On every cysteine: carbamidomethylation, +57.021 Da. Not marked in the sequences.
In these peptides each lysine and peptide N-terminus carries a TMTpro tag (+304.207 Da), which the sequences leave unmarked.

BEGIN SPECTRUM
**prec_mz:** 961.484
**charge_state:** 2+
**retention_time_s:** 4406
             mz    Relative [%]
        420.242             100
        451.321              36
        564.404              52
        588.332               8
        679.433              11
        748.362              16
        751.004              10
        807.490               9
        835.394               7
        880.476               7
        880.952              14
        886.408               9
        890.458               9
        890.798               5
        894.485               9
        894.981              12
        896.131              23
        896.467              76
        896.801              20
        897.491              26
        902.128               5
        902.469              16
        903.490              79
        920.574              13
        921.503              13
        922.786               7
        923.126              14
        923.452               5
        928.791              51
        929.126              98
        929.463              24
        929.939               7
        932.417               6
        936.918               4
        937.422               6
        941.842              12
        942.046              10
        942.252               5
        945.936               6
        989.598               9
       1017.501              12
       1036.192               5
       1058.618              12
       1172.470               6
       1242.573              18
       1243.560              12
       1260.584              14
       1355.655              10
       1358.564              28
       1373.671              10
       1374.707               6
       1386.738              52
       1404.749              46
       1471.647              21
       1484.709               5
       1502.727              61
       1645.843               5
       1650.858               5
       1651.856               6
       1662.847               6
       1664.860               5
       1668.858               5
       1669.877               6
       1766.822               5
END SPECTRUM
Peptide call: DPACSS[Phospho]IQDIK 98%
Elemental formula: C66[13C]14H135N16[15N]4O29PS
Share of listed intensity explained: 38%
Cleavages seen: 9 of 10
Taxon: Plasmodium falciparum
Ion assignments: 420.242 -> b1; 451.321 -> y1; 564.404 -> y2; 588.332 -> b3; 679.433 -> y3; 748.362 -> b4; 807.490 -> y4; 835.394 -> b5; 920.574 -> y5; 989.598 -> y6-H3PO4; 1017.501 -> b7-H3PO4; 1260.584 -> b9-H3PO4; 1358.564 -> b9; 1373.671 -> b10-H3PO4; 1404.749 -> y10-H3PO4; 1471.647 -> b10; 1484.709 -> y10-H2O; 1502.727 -> y10

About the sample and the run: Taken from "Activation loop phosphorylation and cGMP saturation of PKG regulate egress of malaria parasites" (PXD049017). Taxonomy: Plasmodium falciparum 3D7. Digestion protease: trypsin. Precursors were fragmented using CID; instrument: Orbitrap Eclipse.